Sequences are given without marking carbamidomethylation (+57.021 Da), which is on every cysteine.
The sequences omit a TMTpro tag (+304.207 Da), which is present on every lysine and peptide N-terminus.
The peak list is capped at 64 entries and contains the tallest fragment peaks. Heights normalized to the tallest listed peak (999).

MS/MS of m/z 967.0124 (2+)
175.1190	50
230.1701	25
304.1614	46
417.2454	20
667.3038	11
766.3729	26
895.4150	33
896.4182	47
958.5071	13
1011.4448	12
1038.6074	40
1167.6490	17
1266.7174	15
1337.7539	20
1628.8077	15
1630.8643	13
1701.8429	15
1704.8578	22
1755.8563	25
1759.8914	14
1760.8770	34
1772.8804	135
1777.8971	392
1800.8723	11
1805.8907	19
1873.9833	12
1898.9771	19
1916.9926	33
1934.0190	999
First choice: GEKDEVAYEER (confidence 0.90)
Modifications: only the fixed ones | Error: +0.9 ppm | Intensity explained: 12% | Cleavages seen: 6 of 10 | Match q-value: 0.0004 | Protein: Heme-binding protein 1 (HEBP1, A0A9F2KVR3) | Position in protein: 24-34 | Order not fixed by the main ion series: G1-D4, Y8-E9
Peak identities:
m/z 175.1190: y_1
m/z 304.1614: y_2
m/z 667.3038: y_5
m/z 766.3729: y_6
m/z 895.4150: y_7
m/z 1038.6074: b_4
m/z 1167.6490: b_5
m/z 1266.7174: b_6
m/z 1337.7539: b_7

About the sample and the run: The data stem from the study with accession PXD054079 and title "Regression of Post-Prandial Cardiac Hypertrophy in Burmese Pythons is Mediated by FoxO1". This one is from Python bivittatus. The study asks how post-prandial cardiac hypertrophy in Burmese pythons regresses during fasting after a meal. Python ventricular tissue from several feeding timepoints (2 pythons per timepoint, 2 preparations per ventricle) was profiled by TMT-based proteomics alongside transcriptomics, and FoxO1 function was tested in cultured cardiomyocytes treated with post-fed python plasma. Sample details: material: heart ventricle tissue; mixed: pooled feeding timepoints (TMT multiplex). The digest was prepared with trypsin. Mass spectrometer used: Q Exactive HF-X. Where isotope peaks gave a fragment's charge, it was converted to its singly charged m/z.